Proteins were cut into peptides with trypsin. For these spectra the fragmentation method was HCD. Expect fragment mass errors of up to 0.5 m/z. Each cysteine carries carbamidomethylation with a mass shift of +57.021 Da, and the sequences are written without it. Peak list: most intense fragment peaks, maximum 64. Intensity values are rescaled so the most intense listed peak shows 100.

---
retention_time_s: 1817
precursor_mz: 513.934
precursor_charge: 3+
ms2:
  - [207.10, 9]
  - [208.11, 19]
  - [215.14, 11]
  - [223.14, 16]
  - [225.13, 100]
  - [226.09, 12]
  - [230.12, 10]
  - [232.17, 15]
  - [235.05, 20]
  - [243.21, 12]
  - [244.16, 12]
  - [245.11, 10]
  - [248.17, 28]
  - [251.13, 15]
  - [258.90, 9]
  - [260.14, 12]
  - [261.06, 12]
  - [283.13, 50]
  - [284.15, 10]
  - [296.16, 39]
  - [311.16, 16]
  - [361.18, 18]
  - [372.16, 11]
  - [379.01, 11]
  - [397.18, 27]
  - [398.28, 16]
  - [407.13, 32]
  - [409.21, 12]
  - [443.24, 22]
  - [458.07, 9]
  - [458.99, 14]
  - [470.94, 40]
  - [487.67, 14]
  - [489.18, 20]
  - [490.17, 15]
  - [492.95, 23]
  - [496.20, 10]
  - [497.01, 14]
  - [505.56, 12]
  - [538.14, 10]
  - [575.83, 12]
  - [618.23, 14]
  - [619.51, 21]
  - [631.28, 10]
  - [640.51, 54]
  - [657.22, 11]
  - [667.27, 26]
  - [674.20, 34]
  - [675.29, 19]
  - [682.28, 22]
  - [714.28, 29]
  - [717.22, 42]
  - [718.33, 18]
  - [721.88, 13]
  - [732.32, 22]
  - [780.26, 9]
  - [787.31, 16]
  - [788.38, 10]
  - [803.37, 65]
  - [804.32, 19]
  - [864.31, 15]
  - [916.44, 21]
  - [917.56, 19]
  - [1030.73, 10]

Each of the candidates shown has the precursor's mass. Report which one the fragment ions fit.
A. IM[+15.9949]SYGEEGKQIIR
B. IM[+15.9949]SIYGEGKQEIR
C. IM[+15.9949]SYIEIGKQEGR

C, sequence IM[+15.9949]SYIEIGKQEGR.

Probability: 99%
Explained peaks:
m/z 232.17: y2
m/z 361.18: y3
m/z 458.99: y8(2+)
m/z 489.18: y4
m/z 640.51: y11(2+)
m/z 674.20: y6
m/z 675.29: y6 iso1
m/z 787.31: y7
m/z 788.38: y7 iso1
m/z 916.44: y8